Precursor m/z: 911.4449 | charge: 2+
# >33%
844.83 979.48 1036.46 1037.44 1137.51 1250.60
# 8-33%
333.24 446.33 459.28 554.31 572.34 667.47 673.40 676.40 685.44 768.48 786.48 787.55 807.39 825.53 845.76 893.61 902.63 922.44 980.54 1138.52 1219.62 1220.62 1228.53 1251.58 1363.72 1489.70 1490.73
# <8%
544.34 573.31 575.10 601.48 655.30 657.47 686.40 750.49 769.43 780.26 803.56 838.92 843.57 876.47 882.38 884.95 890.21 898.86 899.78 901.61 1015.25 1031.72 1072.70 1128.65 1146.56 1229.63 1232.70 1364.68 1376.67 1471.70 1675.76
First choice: TDLEILTGGDMTEIGEK
Probability: 0.99
Modifications: none
Elemental formula: C76H128N18O31S
Precursor error: +2.1 ppm
Share of listed intensity explained: 73%
Backbone bonds with an ion: 12 of 16
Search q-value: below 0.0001
Stretches of unproven order: T1-D2, L3-E4, T12-E13, G15-E16
Peak labels: y10 (1036.46), y11 (1137.51), y12 (1250.60), y9 (979.48), y10 M+1 (1037.44), y11 M+1 (1138.52), b7 (786.48), b6 (685.44), parent-H2O++ (902.63), y12 M+1 (1251.58), b7-H2O (768.48), b5 (572.34), b14 (1489.70), y7 (807.39), y9 M+1 (980.54), b6-H2O (667.47), b14 M+1 (1490.73), y6 (676.40), b8-H2O (825.53), y13 (1363.72), y8 (922.44), y13-H2O++ (673.40), y4 (446.33), y3 (333.24), b4 (459.28), a12 (1219.62), b5-H2O (554.31), b7 M+1 (787.55), b8 (843.57), b6 M+1 (686.40), b13 (1376.67), b11 (1146.56), b9-H2O (882.38), y13 M+1 (1364.68), a5 (544.34), b11-H2O (1128.65), y12-H2O (1232.70), a6 (657.47), b14-H2O (1471.70), y15++ (803.56), b5 M+1 (573.31), b16 (1675.76)

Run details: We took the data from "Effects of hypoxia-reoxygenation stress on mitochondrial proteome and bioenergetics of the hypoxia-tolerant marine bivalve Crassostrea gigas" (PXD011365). Source organism: Magallana gigas. Sample details: material: gill mitochondria; extract: phosphoprotein-enriched mitochondrial proteins. Digestion of the proteins employed trypsin. Fragment m/z values are accurate only to about 0.5.